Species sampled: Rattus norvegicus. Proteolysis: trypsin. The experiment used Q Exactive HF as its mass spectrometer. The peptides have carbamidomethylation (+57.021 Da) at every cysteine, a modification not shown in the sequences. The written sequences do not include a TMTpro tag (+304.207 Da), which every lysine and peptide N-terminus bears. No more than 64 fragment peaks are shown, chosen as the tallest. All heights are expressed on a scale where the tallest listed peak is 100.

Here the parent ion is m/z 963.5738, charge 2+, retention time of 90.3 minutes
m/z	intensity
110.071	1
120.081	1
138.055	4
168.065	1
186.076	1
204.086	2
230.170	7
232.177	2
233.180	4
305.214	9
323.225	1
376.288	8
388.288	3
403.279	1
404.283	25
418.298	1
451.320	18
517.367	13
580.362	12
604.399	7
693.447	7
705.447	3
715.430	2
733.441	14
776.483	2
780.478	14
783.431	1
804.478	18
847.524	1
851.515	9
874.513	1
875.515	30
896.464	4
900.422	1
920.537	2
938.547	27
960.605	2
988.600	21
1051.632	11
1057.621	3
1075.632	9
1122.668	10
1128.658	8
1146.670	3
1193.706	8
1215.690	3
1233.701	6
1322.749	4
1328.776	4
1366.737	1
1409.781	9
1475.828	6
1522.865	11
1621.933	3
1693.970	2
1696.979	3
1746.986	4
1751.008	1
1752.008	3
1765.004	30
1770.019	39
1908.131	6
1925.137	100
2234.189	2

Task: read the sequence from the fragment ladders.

The precursor is at m/z 963.5738, its charge is 2+, and its neutral mass is 1925.133 Da.

Reading from the C-terminal end, the y series starts at water plus a proton (19.018):
y1 451.320: +432.302 = K(+304.21)
y2 580.362: +129.042 = E
y3 693.447: +113.085 = L/I
y4 780.478: +87.031 = S
y5 851.515: +71.037 = A
y6 938.547: +87.032 = S
y7 1051.632: +113.085 = L/I
y8 1122.668: +71.036 = A
y9 1193.706: +71.038 = A
y10 1322.749: +129.043 = E
y11 1409.781: +87.032 = S
y12 1522.865: +113.084 = L/I
Taking the last y ion from MH+ leaves 403.28 = V with the terminal +304.21

Series: b; read from: N-terminus; start: a proton (1.007):
b1 404.283: +403.276 = V with the terminal +304.21
b2 517.367: +113.084 = L/I
b3 604.399: +87.032 = S
b4 733.441: +129.042 = E
b5 804.478: +71.037 = A
b6 875.515: +71.037 = A
b7 988.600: +113.085 = L/I
b8 1075.632: +87.032 = S
b9 1146.670: +71.038 = A
b10 1233.701: +87.031 = S
b12 1475.828: +242.127 = a gap that may be E + L/I (this step gives no order)
Delta mass, final b ion to full peptide (MH+ minus water): 432.30 = K(+304.21)

Peptide match VLSEAAISASLEK; calc. mass 1925.133 Da. The mass differences alone cannot distinguish L from I.

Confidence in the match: secure
Assigned peaks: 875.515 [b6], 938.547 [y6], 404.283 [b1], 988.600 [b7], 451.320 [y1], 804.478 [b5], 733.441 [b4], 780.478 [y4], 517.367 [b2], 580.362 [y2], 1522.865 [y12], 1051.632 [y7], 1122.668 [y8], 1075.632 [b8], 851.515 [y5], 1409.781 [y11], 305.214 [intact tag], 1193.706 [y9], 376.288 [a1], 1128.658 [b9-H2O], 604.399 [b3], 693.447 [y3], 1475.828 [b12], 1233.701 [b10], 1328.776 [b11-H2O], 1322.749 [y10], 1146.670 [b9], 705.447 [a4], 1215.690 [b10-H2O], 1057.621 [b8-H2O], 960.605 [a7], 920.537 [y6-H2O], 715.430 [b4-H2O], 776.483 [a5], 847.524 [a6]